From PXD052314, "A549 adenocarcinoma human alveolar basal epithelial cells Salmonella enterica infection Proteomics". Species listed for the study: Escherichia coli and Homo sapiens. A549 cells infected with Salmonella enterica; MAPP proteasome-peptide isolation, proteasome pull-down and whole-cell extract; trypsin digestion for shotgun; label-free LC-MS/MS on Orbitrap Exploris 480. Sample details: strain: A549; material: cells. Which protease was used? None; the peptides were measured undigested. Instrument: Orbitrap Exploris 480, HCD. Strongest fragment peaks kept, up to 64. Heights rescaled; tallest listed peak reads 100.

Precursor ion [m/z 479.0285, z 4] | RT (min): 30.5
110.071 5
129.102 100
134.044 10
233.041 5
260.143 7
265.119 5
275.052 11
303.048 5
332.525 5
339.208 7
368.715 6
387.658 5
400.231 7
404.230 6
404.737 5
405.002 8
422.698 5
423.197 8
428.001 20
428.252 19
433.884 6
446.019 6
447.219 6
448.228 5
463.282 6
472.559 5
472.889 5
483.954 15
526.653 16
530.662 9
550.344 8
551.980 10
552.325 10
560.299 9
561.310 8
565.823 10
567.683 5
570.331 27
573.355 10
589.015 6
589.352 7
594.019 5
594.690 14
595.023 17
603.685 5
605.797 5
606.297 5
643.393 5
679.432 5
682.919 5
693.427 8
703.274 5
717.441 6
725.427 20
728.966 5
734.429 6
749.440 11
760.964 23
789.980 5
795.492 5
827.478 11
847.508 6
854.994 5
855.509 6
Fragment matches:
ion	m/z
y6	734.429
y7 +L	847.508
y13^2	749.440
y15^2 +GV	827.478
y16^3 +K	594.690
b2 +MK	260.143
b9^3	332.525
b15^2	854.994
b15^3	570.331
y4-H2O	447.219
y13-CH4SO^2	717.441
y14-H2O^2	789.980
immonium H	110.071
y16^3+i	595.023
Interpretation: MKGVGTRHKALIRIM(ox)VS
Match probability: 0.90
Theoretical neutral mass: 1912.0863 Da
Precursor error: -0.7 ppm
Matched intensity: 21%
Protein's organism: Homo sapiens